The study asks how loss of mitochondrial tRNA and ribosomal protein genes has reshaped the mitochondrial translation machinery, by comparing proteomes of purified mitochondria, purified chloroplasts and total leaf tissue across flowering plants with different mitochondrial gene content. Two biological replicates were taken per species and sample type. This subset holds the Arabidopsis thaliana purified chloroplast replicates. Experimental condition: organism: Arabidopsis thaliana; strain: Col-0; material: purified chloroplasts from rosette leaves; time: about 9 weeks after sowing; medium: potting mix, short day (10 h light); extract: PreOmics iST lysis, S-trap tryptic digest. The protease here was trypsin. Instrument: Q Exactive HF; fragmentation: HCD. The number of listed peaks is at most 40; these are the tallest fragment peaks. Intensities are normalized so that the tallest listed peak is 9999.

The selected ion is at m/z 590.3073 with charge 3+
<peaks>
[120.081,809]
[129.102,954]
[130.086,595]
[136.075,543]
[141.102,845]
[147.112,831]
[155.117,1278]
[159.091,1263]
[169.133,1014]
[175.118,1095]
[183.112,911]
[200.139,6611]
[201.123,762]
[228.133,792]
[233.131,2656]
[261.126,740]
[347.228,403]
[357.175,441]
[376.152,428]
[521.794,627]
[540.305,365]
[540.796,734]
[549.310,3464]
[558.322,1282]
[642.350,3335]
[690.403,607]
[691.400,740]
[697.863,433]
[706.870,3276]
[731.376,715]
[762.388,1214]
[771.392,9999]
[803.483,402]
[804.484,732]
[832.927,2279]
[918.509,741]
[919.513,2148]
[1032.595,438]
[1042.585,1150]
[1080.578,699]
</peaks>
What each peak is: y1 +R 175.118; y8 731.376; y11++ +PLR 549.310; y12++ +W 642.350; y13++ +E 706.870; y14++ +E 771.392; b2 +NI 228.133; b3 +E 357.175; y11-NH3 1080.578; y11-H2O++ 540.305; y11-NH3++ 540.796; y13-H2O++ 697.863; y14-H2O++ 762.388; a2 200.139; internal-SL-H2O 183.112; internal-SL 201.123; imm W 159.091
Candidate: NIEEWPLRGGANGSLR
Estimated confidence: 90%
Modifications: none; Calculated monoisotopic mass: 1767.9016 Da; Precursor mass error: -0.9 ppm; Cleavages seen: 6 of 15; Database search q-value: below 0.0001; Measured neutral mass: 1767.900 Da
Likely interfering peptide: M[Oxidation]LDIELTTVK, charge 2, m/z 589.82; its peaks: y1 147.112; b2 261.126; y3 347.228; b3 376.152; y6 690.403; y7 803.483; y8 918.509